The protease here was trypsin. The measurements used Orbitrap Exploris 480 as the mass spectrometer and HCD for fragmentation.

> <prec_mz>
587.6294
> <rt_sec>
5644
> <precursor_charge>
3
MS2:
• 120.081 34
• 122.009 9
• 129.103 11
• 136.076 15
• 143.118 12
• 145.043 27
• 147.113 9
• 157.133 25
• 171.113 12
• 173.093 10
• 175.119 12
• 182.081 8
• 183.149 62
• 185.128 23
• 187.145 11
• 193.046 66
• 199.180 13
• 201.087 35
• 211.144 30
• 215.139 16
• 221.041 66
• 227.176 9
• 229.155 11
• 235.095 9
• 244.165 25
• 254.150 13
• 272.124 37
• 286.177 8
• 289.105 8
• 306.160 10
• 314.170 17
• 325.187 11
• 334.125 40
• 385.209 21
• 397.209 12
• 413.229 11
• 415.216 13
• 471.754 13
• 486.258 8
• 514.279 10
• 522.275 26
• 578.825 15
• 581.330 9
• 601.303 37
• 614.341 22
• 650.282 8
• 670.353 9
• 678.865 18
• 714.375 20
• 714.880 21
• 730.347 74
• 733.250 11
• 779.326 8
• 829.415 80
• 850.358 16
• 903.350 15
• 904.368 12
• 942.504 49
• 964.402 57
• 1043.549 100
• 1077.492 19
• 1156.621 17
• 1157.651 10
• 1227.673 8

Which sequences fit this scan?
AC(mmts)LAEAITLVESTHTR, probability 99%

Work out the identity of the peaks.
y_1 = 175.119, y_3 = 413.229, y_4 = 514.279, y_5 = 601.303, y_6 = 730.347, y_7 = 829.415, y_7++ = 415.216, y_8 = 942.504, y_8++ = 471.754, y_9 = 1043.549, y_9++ = 522.275, y_10 = 1156.621, y_10++ = 578.825, y_11 = 1227.673, y_11++ = 614.341, y_12++ = 678.865, y_13++ = 714.375, b_2 = 221.041, b_3 = 334.125, y_12-NH3++ = 670.353, a_2 = 193.046, LA-CO internal = 157.133, AE-CO internal = 173.093, LA internal = 185.128, IT-CO internal = 187.145, AE internal = 201.087, IT internal = 215.139, AEA internal = 272.124, AIT internal = 286.177, LAE internal = 314.170, LAEA internal = 385.209, y_13++ M+1 = 714.880